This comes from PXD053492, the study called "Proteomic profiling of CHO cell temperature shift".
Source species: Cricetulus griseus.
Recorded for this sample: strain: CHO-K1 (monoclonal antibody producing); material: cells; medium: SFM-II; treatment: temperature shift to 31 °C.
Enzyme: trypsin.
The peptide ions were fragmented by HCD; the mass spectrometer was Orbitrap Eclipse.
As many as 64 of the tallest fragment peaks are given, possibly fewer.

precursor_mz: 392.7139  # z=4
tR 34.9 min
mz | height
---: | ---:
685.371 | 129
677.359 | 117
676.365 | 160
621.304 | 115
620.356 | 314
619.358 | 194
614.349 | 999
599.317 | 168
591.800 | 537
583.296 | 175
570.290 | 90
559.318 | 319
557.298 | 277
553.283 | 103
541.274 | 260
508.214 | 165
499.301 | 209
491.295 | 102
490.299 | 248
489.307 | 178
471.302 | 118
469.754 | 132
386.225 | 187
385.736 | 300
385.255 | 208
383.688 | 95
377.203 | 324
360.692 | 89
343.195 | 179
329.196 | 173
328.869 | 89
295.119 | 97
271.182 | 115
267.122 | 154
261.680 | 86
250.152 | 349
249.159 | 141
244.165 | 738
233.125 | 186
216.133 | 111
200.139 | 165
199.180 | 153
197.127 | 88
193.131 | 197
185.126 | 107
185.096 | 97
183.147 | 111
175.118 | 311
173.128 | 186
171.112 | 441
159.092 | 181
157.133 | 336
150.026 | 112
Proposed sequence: AVSKPSRPDMNPIR, 90%
PTMs: none; Elemental formula: C66H114N22O20S; Precursor error: -2.3 ppm; Share of listed intensity explained: 23%; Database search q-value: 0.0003; From protein: Cap-specific mRNA (nucleoside-2'-O-)-methyltransferase 1 (Cmtr1, G3HKE3); Position in protein: 684-697; Species: Cricetulus griseus; Measured neutral mass: 1566.826 Da
Fragment assignments:
b2: 171.112
y1: 175.118
y3++: 193.131
y4++: 250.152
y3: 385.255
b9++: 469.754
y4: 499.301
b11-H2O++: 583.296
y10++: 591.800